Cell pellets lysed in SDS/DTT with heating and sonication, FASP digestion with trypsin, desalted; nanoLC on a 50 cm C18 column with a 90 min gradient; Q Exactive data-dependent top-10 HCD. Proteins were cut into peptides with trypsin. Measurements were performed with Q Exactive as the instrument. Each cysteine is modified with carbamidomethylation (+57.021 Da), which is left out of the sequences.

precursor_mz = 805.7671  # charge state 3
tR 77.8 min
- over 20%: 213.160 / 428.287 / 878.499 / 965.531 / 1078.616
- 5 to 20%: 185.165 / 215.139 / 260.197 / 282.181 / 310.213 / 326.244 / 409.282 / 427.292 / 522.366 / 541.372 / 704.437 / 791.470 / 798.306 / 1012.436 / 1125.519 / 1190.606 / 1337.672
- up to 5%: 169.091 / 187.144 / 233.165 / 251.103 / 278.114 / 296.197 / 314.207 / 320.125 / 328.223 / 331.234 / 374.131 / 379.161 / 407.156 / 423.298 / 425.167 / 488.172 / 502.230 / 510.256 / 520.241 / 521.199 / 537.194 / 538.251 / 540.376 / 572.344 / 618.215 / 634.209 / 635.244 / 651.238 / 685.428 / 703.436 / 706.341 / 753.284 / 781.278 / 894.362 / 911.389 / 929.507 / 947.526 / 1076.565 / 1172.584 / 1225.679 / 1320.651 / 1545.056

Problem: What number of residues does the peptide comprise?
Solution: It has 22 residues.

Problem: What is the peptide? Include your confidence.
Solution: VLLTIYNSGDNFLSSSYLPALK
Confidence: firm

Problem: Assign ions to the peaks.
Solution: 428.287 = y4; 965.531 = y9; 878.499 = y8; 213.160 = b2; 1078.616 = y10; 409.282 = b4-18; 185.165 = a2; 791.470 = y7; 541.372 = y5; 704.437 = y6; 282.181 = internal LPA; 522.366 = b5-18; 260.197 = y2; 1337.672 = b12; 310.213 = internal LLT-18; 1190.606 = b11; 427.292 = b4; 215.139 = internal LT; 326.244 = b3; 1076.565 = b10; 187.144 = internal LT-28; 1320.651 = b12-17; 947.526 = y9-18; 331.234 = y3; 374.131 = internal NSGD; 540.376 = b5; 685.428 = b6-18; 314.207 = y3-17; 278.114 = internal YN; 328.223 = internal LLT; 425.167 = internal SSSY; 1225.679 = y11; 703.436 = b6; 251.103 = internal SY